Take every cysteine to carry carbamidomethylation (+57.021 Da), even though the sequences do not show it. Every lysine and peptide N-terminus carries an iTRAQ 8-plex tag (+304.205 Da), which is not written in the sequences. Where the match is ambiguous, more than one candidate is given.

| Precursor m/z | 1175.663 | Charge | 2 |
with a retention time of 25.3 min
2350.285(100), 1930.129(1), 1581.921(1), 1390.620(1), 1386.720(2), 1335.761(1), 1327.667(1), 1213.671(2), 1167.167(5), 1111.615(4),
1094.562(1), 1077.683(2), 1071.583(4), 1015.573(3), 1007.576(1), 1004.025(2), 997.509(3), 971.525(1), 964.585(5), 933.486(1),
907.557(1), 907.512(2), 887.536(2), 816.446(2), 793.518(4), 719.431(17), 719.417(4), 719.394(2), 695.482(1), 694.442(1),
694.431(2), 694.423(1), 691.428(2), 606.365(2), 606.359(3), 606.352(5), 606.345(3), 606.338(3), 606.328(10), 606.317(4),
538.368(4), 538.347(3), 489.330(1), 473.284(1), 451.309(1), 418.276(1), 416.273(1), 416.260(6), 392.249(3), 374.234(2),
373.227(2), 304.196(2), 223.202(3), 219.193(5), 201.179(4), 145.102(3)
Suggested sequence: SVDLPAQEEIGNVGVSK
How sure: 99%
Chemical formula: C88[13C]14H172N26[15N]2O34 | Intensity explained: 20% | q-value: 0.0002 | Neutral mass: 2349.311 Da | Residues the ladder does not order: V2-D3, P5-Q7, E8-I10, G14-V15
Assigned peaks: 392.25 [b1], 451.31 [y1], 538.35 [y2], 606.34 [b3], 691.43 [a4], 694.44 [y4], 719.43 [b4], 793.52 [y5], 816.45 [y13++], 907.56 [y6], 964.59 [y7], 971.53 [y16-NH3++], 1015.57 [b7], 1335.76 [y10], 1386.72 [b10]

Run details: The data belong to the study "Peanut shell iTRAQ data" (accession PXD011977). organism=Arachis hypogaea. Sample conditions: run type: fraction series; material: shell; extract: high-pH reversed-phase peptide fraction; itraq channels: mixed treatment conditions. The protease used was trypsin. The spectra were recorded on TripleTOF 5600.